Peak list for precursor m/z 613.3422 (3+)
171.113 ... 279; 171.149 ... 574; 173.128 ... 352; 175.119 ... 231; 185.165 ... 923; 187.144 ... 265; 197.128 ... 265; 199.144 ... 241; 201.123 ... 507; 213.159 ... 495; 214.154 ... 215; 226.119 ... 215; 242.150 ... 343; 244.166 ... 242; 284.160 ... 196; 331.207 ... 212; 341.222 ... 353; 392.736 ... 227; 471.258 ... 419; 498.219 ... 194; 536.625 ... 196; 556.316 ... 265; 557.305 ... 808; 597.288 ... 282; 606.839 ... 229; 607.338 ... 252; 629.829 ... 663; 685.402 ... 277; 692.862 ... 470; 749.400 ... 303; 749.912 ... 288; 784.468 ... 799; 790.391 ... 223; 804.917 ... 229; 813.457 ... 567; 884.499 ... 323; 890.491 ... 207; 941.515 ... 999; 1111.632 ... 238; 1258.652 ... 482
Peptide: VLQLGN[Deamidated]TGLGAGAKPEVGR
ID confidence: probable, 95%
Formula: C79H136N24O26
Calculated mass: 1837.0058 Da
Precursor mass error: -0.5 ppm
Explained intensity: 57%
Bonds covered: 12 of 18
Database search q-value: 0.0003
From protein: Cell division protein FtsZ (ftsZ, Q1LIN1)
Interpreted peaks: 941.52 = y10 | 185.17 = a2 | 557.31 = y5 | 813.46 = y8 | 213.16 = b2 | 692.86 = y15 2+ | 471.26 = y10 2+ | 341.22 = b3 | 242.15 = int(LQ) | 884.50 = y9 | 749.40 = y16 2+ | 171.11 = int(LG) | 685.40 = y6 | 556.32 = y12 2+ | 607.34 = precursor-H2O 3+ | 1111.63 = y12 | 175.12 = y1 | 804.92 = y17-NH3 2+ | 606.84 = y13 2+ | 214.15 = int(LQ-CO) | 331.21 = y3

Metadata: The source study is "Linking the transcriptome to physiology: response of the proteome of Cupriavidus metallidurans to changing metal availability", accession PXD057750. Taxonomy: Cupriavidus metallidurans CH34. Conditions of this sample: medium: Tris-buffered mineral salt medium with sodium gluconate. Cleaved with trypsin. Data were collected with HCD fragmentation on Orbitrap Exploris 480.